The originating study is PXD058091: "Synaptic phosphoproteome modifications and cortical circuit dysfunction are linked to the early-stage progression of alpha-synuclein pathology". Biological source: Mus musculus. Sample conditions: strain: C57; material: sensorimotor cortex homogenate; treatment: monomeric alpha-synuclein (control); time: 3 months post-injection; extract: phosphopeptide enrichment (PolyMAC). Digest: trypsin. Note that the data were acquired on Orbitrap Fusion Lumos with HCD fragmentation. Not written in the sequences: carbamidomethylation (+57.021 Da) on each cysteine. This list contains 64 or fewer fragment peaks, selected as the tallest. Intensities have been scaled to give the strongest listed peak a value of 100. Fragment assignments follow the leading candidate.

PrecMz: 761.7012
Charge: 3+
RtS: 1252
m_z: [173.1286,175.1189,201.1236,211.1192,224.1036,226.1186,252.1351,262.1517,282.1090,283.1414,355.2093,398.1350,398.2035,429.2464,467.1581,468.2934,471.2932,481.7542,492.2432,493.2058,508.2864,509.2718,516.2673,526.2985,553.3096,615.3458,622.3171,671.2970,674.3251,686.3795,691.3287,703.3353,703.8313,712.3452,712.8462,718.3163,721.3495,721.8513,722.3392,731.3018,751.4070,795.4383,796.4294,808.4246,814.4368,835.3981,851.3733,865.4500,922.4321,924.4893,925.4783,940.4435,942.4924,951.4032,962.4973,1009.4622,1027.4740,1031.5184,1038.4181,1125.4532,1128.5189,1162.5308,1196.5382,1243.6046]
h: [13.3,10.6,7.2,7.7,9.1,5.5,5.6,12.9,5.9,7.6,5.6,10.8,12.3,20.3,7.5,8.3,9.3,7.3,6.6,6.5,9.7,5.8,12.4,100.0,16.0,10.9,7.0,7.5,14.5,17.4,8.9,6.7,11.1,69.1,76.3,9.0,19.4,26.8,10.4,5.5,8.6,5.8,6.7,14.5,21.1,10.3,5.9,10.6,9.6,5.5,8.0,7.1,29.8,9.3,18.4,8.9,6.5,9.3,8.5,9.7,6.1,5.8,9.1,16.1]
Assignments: y4 429.2464; y5 526.2985; y7 751.4070; y8 808.4246; y9 865.4500; y10 962.4973; y10++ 481.7542; y13++ 671.2970; b5 471.2932; b7 615.3458; b8 686.3795; b9 814.4368; b10 942.4924; y5-NH3 509.2718; y11-H3PO4 1031.5184; y11-H3PO4++ 516.2673; y13-H3PO4 1243.6046; y13-H3PO4++ 622.3171; b9-H2O 796.4294; b10-H2O 924.4893; b10-NH3 925.4783; int. PPG 252.1351; int. GPQ 283.1414
Ranking:
1. KSLAASGAQQPDS(+79.97)PGGPQPPGQK (confident)
Modified residues: phosphorylation on S13 | Formula: C93H152N29O36P | Share of listed intensity explained: 41% | Bond coverage: 11 of 22 | Precursor neutral mass: 2282.082 Da